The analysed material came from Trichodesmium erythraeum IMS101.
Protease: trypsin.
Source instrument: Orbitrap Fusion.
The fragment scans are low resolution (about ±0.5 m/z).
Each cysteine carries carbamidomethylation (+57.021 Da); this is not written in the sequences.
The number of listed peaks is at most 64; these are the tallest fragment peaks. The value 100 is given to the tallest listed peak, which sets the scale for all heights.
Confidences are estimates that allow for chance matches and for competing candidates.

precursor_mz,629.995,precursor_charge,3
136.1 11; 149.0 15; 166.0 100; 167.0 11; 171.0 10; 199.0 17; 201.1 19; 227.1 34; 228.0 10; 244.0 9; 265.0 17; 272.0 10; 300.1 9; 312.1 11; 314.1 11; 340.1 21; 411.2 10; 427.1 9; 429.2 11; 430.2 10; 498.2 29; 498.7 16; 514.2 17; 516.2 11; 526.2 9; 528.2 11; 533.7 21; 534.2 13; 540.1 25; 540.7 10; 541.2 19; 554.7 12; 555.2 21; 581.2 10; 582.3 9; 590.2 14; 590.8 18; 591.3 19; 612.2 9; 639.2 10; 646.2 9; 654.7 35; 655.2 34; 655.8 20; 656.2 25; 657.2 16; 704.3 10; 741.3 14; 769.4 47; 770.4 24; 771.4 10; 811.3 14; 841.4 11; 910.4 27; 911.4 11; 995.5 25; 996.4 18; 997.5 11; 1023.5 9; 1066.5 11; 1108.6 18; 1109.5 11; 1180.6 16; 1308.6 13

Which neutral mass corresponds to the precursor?
(m/z − 1.00728) × 3 = 1886.963 Da.

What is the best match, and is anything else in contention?
KLREEIPEIAEVESVM(+15.99)
Estimated probability: 0.99

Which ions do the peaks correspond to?
166.0 (y1); 265.0 (y2); 498.2 (b8^2); 555.2 (b9^2); 590.8 (b10^2); 654.7 (b11^2); 704.3 (b12^2); 769.4 (b6); 770.4 (b6 13C); 995.5 (b8); 996.4 (b8 13C); 1108.6 (b9); 1109.5 (b9 13C); 1308.6 (b11)

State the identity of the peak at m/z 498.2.
m/z: 498.2 | Ion: b8^2 | Description: the first 8 residues (KLREEIPE), charge 2+